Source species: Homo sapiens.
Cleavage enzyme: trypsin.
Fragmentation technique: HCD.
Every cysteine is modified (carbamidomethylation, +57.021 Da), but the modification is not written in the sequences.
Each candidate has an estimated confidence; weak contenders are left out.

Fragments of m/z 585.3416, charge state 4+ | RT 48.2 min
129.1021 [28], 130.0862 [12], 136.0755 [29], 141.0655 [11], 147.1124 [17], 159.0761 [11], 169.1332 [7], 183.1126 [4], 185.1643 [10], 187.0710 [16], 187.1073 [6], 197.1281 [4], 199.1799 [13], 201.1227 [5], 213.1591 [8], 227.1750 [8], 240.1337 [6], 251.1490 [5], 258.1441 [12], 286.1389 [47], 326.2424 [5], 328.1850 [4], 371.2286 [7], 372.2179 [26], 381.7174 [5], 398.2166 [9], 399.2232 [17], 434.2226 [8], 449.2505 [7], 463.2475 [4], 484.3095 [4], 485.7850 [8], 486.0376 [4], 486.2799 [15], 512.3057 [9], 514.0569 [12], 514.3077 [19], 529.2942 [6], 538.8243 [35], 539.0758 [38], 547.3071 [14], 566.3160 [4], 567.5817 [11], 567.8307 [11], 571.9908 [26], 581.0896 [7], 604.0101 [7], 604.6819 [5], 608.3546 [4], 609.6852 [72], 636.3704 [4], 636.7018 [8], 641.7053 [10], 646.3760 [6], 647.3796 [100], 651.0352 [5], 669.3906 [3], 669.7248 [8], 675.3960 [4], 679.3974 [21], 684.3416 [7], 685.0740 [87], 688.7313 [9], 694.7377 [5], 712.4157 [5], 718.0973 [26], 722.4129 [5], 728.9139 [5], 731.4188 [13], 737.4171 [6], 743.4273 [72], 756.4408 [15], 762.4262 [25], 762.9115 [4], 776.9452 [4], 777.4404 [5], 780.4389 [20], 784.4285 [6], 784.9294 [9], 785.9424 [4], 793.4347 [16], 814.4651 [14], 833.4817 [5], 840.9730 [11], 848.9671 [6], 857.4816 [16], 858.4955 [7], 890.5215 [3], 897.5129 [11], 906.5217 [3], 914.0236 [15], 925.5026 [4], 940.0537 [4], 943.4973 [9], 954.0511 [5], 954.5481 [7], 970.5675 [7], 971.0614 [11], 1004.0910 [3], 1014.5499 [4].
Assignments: y1 +K (147.1124) | y12++ (728.9139) | y12+++ (486.2799) | y13++ +E (793.4347) | y13+++ (529.2942) | y14++ +K (857.4816) | y14+++ (571.9908) | y15++ +L (914.0236) | y15+++ (609.6852) | y16++ +L (970.5675) | y16+++ (647.3796) | y17+++ +L (685.0740) | y17++++ (514.0569) | y18+++ +V (718.0973) | y18++++ (538.8243) | y19+++ +D (756.4408) | y19++++ (567.5817) | b2 +AD (187.0710) | b3 +V (286.1389) | b4 +L (399.2232) | b5 +L (512.3057) | b17+++ (651.0352) | b18+++ +L (688.7313) | b19+++ +Q (731.4188) | y1-H2O (129.1021) | y1-NH3 (130.0862) | y3-NH3 (371.2286) | y13-H2O++ (784.4285) | y13-NH3++ (784.9294) | y14-NH3++ (848.9671) | a2 (159.0761) | a3 (258.1441) | a5 (484.3095) | p-NH3++++ (581.0896) | internal SL-H2O (183.1126) | internal VL-CO (185.1643) | internal LL-CO (199.1799) | internal SL (201.1227) | internal VL (213.1591) | internal LL (227.1750) | internal VLL (326.2424) | internal DVL (328.1850) | y17++++ iso1 (514.3077) | y18++++ iso1 (539.0758) | y19++++ iso1 (567.8307) | y16++ iso1 (971.0614)
Interpretation: ADVLLLKEALRLERENSLQK
Estimated probability: 0.99
Modified residues: none | Elemental formula: C102H180N30O32 | Calculated monoisotopic mass: 2337.3380 Da | Error: -0.3 ppm | Backbone bonds with an ion: 11 of 19 | Source protein: Uncharacterized protein C8orf74 (C8orf74, Q6P047) | Protein positions: 180-199 | Species: Homo sapiens